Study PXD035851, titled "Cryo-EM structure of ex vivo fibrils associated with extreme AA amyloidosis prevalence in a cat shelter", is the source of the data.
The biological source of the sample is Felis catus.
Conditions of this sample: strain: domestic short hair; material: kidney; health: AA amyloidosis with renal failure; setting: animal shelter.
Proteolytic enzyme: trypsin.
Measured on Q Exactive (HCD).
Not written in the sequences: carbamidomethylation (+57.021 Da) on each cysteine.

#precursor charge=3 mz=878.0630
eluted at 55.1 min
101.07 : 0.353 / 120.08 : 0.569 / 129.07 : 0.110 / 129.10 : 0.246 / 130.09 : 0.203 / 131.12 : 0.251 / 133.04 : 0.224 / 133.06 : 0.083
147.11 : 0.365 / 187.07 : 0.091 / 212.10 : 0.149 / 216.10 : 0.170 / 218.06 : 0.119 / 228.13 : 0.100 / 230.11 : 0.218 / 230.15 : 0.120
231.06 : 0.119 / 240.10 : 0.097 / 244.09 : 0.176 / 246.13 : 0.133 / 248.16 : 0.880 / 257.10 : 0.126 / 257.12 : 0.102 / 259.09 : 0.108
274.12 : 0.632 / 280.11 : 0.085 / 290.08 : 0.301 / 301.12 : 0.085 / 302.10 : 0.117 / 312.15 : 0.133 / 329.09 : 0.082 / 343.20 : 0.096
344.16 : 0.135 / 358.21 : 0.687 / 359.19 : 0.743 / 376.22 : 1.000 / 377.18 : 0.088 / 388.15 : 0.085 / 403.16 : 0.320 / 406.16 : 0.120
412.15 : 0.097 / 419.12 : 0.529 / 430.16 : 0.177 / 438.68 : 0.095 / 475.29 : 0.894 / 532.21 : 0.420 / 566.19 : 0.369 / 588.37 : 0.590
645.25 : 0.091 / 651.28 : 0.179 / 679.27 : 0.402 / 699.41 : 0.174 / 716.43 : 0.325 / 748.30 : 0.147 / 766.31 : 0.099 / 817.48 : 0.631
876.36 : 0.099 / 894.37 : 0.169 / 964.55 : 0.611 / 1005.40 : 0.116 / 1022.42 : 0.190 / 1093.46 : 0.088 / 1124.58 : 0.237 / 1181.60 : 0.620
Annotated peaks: 101.07 Imm-Q; 120.08 Imm-F; 129.10 y1-18; 130.09 y1-17; 133.04 Imm-C(cam); 147.11 y1; 187.07 internal AD; 212.10 internal TQ-18; 216.10 internal SQ; 218.06 internal GC; 228.13 internal VQ; 230.11 internal TQ; 230.15 y2-18; 231.06 internal DD; 244.09 internal DQ; 246.13 a2; 248.16 y2; 257.12 internal QQ; 259.09 internal EE; 274.12 b2; 290.08 internal CE; 301.12 internal DQG; 302.10 internal ADD; 343.20 internal TQL; 344.16 internal SQQ; 358.21 y3-18; 359.19 y3-17; 376.22 y3; 377.18 internal FTQ; 388.15 internal EEF-18; 403.16 b3; 406.16 internal EEF; 419.12 internal CEE; 430.16 internal QADD; 475.29 y4; 532.21 b4; 566.19 internal CEEF; 588.37 y5; 651.28 a5; 679.27 b5; 699.41 y6-17; 716.43 y6; 748.30 b6-18; 766.31 b6; 817.48 y7; 876.36 b7-18; 894.37 b7; 964.55 y8; 1005.40 b8-17; 1022.42 b8; 1093.46 b9; 1124.58 y9; 1181.60 y10
Call: ICEEFSQQADDQGCFTQLVQTK
Certainty: very strong
Competing matches: none
Theoretical neutral mass: 2631.1581 Da; Precursor mass error: +3.4 ppm; Explained intensity: 93%; Bond coverage: 18 of 21; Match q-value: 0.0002